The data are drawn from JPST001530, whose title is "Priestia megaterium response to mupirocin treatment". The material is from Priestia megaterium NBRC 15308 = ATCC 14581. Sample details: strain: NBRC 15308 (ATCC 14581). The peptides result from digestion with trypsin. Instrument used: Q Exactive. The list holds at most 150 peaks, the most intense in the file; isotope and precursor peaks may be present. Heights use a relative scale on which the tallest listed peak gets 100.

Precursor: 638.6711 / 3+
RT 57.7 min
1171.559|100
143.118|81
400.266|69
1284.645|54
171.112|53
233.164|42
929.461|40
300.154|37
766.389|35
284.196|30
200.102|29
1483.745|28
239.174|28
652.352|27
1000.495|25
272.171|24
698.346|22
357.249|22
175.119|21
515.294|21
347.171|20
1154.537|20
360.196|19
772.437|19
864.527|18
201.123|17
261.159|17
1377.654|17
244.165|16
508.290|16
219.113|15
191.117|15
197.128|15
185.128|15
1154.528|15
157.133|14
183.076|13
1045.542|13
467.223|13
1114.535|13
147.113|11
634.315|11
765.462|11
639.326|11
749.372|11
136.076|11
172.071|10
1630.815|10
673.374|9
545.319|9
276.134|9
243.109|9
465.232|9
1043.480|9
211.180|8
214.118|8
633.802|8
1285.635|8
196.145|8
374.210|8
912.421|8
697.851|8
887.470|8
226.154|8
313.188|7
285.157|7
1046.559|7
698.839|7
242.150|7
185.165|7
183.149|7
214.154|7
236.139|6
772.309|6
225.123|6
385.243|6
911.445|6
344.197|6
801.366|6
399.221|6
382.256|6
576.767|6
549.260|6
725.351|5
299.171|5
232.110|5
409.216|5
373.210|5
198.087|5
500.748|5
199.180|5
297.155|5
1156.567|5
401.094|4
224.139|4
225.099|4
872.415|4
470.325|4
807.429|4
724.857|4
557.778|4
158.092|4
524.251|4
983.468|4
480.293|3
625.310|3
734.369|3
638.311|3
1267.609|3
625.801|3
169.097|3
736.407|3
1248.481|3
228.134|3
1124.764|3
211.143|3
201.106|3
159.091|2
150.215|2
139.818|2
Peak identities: 147.113 y1; 244.165 y2; 400.266 y3; 515.294 y4; 652.352 y5; 766.389 y6; 929.461 y7; 465.232 y7(2+); 1000.495 y8; 500.748 y8(2+); 1114.535 y9; 557.778 y9(2+); 1171.559 y10; 1284.645 y11; 1483.745 y13; 1630.815 y14; 171.112 b2; 284.196 b3; 226.154 y2-H2O; 382.256 y3-H2O; 749.372 y6-NH3; 911.445 y7-H2O; 912.421 y7-NH3; 983.468 y8-NH3; 549.260 y9-NH3(2+); 1154.537 y10-NH3; 1267.609 y11-NH3; 634.315 y11-NH3(2+); 697.851 y12-H2O(2+); 698.346 y12-NH3(2+); 143.118 a2; 172.071 GN internal; 191.117 FA-CO internal; 200.102 AQ internal; 214.154 QL-CO internal; 219.113 FA internal; 233.164 LF-CO internal; 242.150 QL internal; 243.109 GNA internal; 261.159 LF internal; 285.157 LGN internal; 299.171 QLG internal; 313.188 AQL internal; 347.171 FAQ internal; 136.076 imm Y; 201.106 AQ internal iso1
Suggested sequence: GLLFAQLGNAYNHDRPK
Reliability: 0.99
Alternative assignments: n/a
Mods: none; Elemental formula: C86H132N26O24; Monoisotopic mass: 1912.9908 Da; Error: +0.4 ppm; Bond coverage: 14 of 16; Organism: Priestia megaterium; Neutral mass: 1912.991 Da; Residues the ladder does not order: G1-L2, A5-Q6